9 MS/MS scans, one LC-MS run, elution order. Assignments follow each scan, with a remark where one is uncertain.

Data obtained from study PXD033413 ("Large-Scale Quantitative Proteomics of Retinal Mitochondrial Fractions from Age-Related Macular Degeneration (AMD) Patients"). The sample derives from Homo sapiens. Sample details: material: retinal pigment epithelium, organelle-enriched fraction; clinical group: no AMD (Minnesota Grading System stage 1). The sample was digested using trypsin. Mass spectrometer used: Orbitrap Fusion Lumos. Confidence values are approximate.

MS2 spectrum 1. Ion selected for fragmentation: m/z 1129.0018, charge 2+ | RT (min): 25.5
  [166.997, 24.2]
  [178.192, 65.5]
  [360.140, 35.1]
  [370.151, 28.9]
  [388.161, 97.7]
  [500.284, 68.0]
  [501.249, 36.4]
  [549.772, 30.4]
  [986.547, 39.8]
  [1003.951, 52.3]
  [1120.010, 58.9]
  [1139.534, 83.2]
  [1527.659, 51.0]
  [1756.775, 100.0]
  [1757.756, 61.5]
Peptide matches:
#1 SYHITQSGEN(deam)GKEETQYER: 0.90
Elemental formula: C94H141N27O38
Theoretical neutral mass: 2255.9931 Da
Cleavages seen: 5 of 18
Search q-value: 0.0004
Residues whose order the peaks leave open: S1-Y2, T5-Q6, S7-N10, G11-R19
Peak labels:
  360.14 int. EET
  370.15 b3-H2O
  388.16 b3
  501.25 b4
  1003.95 y17++
  1120.01 prec-H2O++
  1139.53 y9
  1527.66 y13
  1756.78 y15

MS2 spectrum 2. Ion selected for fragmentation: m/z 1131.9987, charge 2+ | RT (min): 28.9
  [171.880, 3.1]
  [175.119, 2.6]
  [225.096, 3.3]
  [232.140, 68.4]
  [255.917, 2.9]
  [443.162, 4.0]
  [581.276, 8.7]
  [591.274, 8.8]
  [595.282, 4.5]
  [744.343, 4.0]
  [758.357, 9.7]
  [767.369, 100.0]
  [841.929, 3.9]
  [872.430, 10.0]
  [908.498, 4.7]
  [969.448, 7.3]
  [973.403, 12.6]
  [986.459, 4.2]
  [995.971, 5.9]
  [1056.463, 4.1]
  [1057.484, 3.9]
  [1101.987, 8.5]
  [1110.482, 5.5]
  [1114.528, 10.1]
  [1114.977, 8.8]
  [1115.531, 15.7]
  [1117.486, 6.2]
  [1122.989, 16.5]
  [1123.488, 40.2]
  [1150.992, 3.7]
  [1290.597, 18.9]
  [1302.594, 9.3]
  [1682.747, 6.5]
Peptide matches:
#1 C(pyrocam)EAVTADSRPHSPQYPHDGR: 0.40
#2 something else: 0.60
Peak labels:
  175.12 y1
  225.10 int. HS
  232.14 y2
  443.16 b4
  581.28 y5
  744.34 y6
  758.36 y13-H2O++
  767.37 y13++
  969.45 y8
  973.40 b9
  995.97 y18++
  1122.99 prec-H2O++
  1123.49 prec-NH3++
  1290.60 y11
  1682.75 b15

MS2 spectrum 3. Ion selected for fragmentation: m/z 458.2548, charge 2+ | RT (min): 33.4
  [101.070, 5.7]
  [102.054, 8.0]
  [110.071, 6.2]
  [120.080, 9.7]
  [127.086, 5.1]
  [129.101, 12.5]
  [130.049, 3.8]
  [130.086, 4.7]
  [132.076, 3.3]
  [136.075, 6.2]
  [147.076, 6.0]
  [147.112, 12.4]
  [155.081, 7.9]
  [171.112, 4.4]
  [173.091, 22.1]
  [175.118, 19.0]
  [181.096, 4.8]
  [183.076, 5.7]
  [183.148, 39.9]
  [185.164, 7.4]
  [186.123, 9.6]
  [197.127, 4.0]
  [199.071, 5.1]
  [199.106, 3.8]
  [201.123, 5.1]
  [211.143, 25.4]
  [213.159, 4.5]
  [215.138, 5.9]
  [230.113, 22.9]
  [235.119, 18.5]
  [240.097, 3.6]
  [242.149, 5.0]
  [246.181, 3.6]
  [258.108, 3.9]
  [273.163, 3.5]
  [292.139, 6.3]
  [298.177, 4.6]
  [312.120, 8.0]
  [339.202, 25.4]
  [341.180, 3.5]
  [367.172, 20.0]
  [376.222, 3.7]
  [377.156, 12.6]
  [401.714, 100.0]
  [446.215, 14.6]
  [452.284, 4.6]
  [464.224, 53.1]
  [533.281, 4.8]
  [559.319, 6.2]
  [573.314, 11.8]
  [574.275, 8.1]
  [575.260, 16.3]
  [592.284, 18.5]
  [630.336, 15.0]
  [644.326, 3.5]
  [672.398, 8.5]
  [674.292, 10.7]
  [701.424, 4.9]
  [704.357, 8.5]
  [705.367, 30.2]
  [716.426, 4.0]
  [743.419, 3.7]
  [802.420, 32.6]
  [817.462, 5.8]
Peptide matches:
#1 IPLQPHGPG: 0.99
Elemental formula: C42H66N12O11
Theoretical neutral mass: 914.4974 Da
Cleavages seen: 7 of 8
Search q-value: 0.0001
Residues whose order the peaks leave open: P8-G9
Peak labels:
  101.07 imm Q
  110.07 imm H
  155.08 y2-H2O
  173.09 y2
  183.15 a2
  211.14 b2
  230.11 y3
  235.12 int. PH
  242.15 int. LQ
  292.14 int. PHG
  339.20 int. PLQ
  367.17 y4
  401.71 y8++
  452.28 b4
  464.22 y5
  573.31 int. PLQPH
  575.26 y6-NH3
  592.28 y6
  630.34 int. PLQPHG
  705.37 y7
  743.42 b7
  802.42 y8

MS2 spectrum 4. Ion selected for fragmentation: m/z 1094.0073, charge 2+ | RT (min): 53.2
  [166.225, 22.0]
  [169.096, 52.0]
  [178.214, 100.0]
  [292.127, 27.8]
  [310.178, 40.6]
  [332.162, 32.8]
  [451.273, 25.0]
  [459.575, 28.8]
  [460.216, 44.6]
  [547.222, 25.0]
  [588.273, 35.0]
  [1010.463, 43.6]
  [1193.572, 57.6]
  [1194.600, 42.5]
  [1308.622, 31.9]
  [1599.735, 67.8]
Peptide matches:
#1 PAYQQYQDAANNLREDYK: 0.90
Elemental formula: C95H139N27O33
Theoretical neutral mass: 2186.0029 Da
Cleavages seen: 7 of 17
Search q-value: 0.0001
Residues whose order the peaks leave open: P1-A2, Y6-Q7, A9-D16, Y17-K18
Peak labels:
  169.10 b2
  292.13 int. YQ
  310.18 y2
  332.16 b3
  460.22 b4
  588.27 b5
  1193.57 y10
  1308.62 y11
  1599.74 y13

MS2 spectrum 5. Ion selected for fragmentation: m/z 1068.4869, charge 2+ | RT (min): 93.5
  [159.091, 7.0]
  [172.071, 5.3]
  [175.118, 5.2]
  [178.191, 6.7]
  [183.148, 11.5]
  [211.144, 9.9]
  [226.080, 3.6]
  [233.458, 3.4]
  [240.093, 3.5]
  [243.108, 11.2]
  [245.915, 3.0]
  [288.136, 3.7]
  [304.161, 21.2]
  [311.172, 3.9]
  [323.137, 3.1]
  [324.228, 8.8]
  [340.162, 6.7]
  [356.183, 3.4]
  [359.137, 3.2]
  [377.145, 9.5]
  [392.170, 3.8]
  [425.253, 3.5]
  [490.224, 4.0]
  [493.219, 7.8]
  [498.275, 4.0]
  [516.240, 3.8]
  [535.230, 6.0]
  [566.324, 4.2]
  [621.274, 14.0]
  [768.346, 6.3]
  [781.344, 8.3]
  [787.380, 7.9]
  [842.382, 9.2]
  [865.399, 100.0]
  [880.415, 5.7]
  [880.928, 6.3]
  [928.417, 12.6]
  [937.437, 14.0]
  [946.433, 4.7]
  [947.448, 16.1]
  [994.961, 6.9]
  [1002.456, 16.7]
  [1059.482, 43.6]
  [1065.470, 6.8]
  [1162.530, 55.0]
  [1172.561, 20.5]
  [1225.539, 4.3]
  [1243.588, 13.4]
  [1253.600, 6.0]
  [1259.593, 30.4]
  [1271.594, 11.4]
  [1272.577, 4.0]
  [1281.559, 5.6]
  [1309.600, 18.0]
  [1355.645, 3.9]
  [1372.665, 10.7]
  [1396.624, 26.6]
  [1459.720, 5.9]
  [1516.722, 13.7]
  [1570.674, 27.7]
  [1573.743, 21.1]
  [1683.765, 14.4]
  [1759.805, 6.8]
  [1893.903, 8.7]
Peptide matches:
#1 FN(deam)NWGGSLSLGHPFGATGC(cam)R: 0.95
Elemental formula: C94H134N28O28S
Theoretical neutral mass: 2134.9643 Da
Cleavages seen: 17 of 19
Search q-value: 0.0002
Residues whose order the peaks leave open: G15-A16, G18-C19
Peak labels:
  159.09 imm W
  175.12 y1
  359.14 b3-H2O
  377.15 b3
  392.17 y3
  493.22 y4
  621.27 y6
  768.35 y7
  787.38 y16++
  865.40 y8
  880.42 y17++
  937.44 y18++
  994.96 y19++
  1002.46 y9
  1059.48 y10
  1172.56 y11
  1243.59 a12
  1259.59 y12
  1271.59 b12
  1355.65 y13-NH3
  1372.67 y13
  1459.72 y14
  1516.72 y15
  1573.74 y16
  1759.81 y17

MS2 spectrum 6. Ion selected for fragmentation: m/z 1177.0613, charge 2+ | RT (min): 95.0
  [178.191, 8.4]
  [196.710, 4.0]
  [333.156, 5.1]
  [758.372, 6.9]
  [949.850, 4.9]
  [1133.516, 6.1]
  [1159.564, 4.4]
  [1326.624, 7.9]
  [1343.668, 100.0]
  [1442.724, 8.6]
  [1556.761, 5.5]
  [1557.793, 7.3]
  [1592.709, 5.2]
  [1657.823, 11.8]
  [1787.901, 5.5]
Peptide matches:
#1 YAFGQETNVPLNNFSAD(-h2o)QVTR: 0.25
#2 YAFGQETNVPLNNFSADQVT(-h2o)R: 0.05
#3 YAFGQETNVPLNNFS(-h2o)ADQVTR: 0.05
#4 something else: 0.65
Too few site-determining ions to place the modification firmly.
Peak labels under the best match:
  758.37 y7
  1133.52 y10
  1326.62 y12-NH3
  1343.67 y12
  1442.72 y13
  1556.76 y14
  1657.82 y15

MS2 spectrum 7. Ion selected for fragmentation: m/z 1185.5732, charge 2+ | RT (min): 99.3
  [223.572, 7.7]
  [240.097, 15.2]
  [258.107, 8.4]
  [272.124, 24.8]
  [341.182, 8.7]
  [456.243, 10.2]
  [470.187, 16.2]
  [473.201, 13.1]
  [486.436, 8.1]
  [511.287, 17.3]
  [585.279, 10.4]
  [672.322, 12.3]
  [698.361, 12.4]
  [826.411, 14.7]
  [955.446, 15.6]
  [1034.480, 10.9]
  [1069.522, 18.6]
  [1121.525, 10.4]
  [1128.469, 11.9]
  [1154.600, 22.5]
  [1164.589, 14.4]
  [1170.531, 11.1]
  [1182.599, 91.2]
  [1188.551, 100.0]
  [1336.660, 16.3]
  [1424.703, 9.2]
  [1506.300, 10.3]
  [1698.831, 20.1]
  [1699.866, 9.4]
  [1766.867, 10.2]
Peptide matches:
#1 EAALASEPDKGLPGPEGFLQEQS: 0.90
Elemental formula: C103H160N26O38
Theoretical neutral mass: 2369.1387 Da
Cleavages seen: 7 of 22
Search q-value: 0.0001
Residues whose order the peaks leave open: E1-A3, L4-A5, S6-E7, P8-G11, P13-G14, P15-F18, L19-S23
Peak labels:
  240.10 int. QE-H2O
  258.11 int. QE
  272.12 b3
  341.18 int. PDK
  456.24 b5
  473.20 y4-H2O
  511.29 int. PDKGL
  672.32 b7
  1034.48 y9
  1069.52 b11
  1154.60 a12
  1164.59 b12-H2O
  1170.53 y11-H2O
  1182.60 b12
  1188.55 y11
  1336.66 b14
  1698.83 y16
  1766.87 b18

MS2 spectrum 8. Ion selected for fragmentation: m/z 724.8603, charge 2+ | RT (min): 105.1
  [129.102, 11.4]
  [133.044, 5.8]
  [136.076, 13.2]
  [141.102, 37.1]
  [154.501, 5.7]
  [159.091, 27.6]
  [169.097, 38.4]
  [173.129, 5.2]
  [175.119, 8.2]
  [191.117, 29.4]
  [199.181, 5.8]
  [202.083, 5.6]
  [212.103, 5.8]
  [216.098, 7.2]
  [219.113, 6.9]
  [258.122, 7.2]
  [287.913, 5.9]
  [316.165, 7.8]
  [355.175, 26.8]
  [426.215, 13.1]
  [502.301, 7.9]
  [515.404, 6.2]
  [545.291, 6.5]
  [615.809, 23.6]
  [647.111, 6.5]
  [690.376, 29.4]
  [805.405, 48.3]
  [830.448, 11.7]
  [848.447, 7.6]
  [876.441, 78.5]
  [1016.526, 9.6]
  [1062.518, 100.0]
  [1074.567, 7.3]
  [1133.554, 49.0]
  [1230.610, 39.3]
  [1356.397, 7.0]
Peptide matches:
#1 AFPAWADTSVLS(fo)R: 0.70
#2 AFPAWADTS(fo)VLSR: 0.15
#3 AFPAWADT(fo)SVLSR: 0.05
#4 something else: 0.10
Too few site-determining ions to place the modification firmly.
Peak labels under the best match:
  141.10 int. PA-CO
  159.09 imm W
  169.10 int. PA
  175.12 y1
  191.12 a2
  219.11 b2
  258.12 int. AW
  316.17 b3
  355.18 int. PAW
  426.22 int. PAWA
  502.30 y4
  615.81 y11++
  690.38 y6
  805.41 y7
  876.44 y8
  1062.52 y9
  1133.55 y10
  1230.61 y11

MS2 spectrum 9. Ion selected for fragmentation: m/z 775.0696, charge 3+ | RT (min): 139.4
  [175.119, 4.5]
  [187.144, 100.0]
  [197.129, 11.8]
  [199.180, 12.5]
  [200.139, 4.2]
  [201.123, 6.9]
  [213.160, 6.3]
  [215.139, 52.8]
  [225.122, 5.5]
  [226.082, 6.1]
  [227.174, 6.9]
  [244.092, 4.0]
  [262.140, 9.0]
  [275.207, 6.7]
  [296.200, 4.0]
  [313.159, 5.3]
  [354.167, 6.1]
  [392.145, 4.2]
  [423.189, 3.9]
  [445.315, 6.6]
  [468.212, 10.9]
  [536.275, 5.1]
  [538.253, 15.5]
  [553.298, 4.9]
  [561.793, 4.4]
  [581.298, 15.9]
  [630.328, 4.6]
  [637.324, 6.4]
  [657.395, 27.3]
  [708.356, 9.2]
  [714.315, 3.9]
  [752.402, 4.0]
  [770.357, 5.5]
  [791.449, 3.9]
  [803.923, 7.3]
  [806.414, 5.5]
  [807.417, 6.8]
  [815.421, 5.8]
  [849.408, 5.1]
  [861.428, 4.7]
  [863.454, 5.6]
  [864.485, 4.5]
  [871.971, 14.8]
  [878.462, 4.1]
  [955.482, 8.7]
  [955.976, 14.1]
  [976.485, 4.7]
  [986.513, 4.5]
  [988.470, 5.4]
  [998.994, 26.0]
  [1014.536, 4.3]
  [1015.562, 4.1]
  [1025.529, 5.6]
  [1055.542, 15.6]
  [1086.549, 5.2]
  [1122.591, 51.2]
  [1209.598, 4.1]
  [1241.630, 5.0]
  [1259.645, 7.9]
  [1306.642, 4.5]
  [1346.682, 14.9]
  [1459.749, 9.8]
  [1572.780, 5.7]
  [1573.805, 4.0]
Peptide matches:
#1 (pyro)-ELENIIQETEKELDPDGLKK: 0.40
#2 something else: 0.60
Peak labels:
  197.13 a2
  225.12 b2
  275.21 y2
  354.17 b3
  445.32 y4
  468.21 b4
  553.30 a5
  581.30 b5
  657.40 y6
  806.41 y14-H2O++
  815.42 y14++
  863.45 y15-NH3++
  871.97 y15++
  1014.54 y9